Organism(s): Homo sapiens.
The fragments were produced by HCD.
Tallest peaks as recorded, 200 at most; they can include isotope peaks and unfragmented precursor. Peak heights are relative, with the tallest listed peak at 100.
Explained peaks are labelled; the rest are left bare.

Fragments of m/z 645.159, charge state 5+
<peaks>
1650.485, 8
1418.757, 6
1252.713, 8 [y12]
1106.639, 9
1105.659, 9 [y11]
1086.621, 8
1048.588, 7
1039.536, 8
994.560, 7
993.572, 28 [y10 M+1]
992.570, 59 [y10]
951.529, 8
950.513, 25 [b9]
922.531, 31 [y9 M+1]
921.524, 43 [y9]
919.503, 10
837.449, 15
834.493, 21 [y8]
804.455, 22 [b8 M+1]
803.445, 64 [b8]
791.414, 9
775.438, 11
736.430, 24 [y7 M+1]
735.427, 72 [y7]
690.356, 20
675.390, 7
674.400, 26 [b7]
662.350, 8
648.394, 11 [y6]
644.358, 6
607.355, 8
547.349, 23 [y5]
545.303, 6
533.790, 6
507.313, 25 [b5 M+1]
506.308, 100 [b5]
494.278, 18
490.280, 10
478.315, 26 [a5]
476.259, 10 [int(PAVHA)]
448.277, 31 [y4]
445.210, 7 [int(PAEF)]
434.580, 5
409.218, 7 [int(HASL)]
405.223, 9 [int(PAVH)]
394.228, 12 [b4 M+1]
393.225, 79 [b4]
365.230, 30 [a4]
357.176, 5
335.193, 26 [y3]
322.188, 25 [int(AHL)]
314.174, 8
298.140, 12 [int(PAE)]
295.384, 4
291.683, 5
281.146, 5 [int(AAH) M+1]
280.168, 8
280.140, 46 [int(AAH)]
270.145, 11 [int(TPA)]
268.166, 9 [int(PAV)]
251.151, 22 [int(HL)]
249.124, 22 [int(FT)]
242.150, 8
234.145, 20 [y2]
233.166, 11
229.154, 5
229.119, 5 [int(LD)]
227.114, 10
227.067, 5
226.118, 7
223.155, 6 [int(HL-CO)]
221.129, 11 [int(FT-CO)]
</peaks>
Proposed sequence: LAAHLPAEFTPAVHASLDKFLASVSTVLTSK
Estimated probability: 98%
Chemical formula: C148H237N37O43
Calculated mass: 3220.7496 Da
Intensity explained: 79%
Bonds covered: 16 of 30
Taxon: Homo sapiens
Precursor neutral mass: 3220.759 Da